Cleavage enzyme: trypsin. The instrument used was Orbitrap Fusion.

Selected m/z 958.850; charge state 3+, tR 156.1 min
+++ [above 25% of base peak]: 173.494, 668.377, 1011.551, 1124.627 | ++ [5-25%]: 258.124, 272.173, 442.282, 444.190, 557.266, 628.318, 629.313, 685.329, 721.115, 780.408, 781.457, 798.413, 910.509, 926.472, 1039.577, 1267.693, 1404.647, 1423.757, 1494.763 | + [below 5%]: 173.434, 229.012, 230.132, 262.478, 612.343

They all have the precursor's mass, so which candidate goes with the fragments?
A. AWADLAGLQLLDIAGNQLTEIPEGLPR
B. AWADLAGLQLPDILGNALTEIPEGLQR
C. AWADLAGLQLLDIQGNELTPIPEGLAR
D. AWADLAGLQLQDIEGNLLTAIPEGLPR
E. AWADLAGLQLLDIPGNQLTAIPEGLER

Best fit: A
The counts of b and y ions that match are 18 for A, 8 for B, 10 for C, 12 for D and 10 for E.

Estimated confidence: almost certain
Ion assignments: 272.173: y2, 442.282: y4, 668.377: y6, 781.457: y7, 910.509: y8, 1011.551: y9, 1124.627: y10, 1423.757: y13, 1494.763: y14, 258.124: b2, 444.190: b4, 557.266: b5, 628.318: b6, 685.329: b7, 798.413: b8, 926.472: b9, 1039.577: b10, 1267.693: b12, 780.408: b8-H2O, 230.132: a2